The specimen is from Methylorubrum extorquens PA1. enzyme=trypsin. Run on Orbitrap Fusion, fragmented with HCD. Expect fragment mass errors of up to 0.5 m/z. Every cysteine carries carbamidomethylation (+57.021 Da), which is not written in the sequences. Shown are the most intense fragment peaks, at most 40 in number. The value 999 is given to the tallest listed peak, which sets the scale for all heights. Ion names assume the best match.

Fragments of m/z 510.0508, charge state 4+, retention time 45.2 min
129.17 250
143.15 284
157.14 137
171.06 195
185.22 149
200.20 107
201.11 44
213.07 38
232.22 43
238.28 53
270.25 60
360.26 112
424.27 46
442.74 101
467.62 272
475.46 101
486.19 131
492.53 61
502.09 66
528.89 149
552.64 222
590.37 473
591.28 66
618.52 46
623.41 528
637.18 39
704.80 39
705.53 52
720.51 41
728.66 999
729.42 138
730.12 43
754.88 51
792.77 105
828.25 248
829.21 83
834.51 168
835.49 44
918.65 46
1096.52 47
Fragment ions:
ion	m/z
a2	143.15
y1-18	157.14
b2	171.06
y2	232.22
y4(2+)	238.28
b3	270.25
y3	360.26
y4	475.46
y13(3+)	486.19
y14(3+)	528.89
y15(3+) or b11-17(2+)	552.64
y16(3+)	590.37
y17(3+)	623.41
y13(2+)	728.66
y14(2+)	792.77
y15(2+)	828.25
Putative IDs:
  AVVLAKPGRIDLSLEDKGR | 0.90
Modifications: none; Chemical formula: C89H157N27O27; Precursor error: -0.1 ppm; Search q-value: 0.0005; Observed mass: 2036.174 Da; Order taken from the database: A1-V2, P7-E15, G18-R19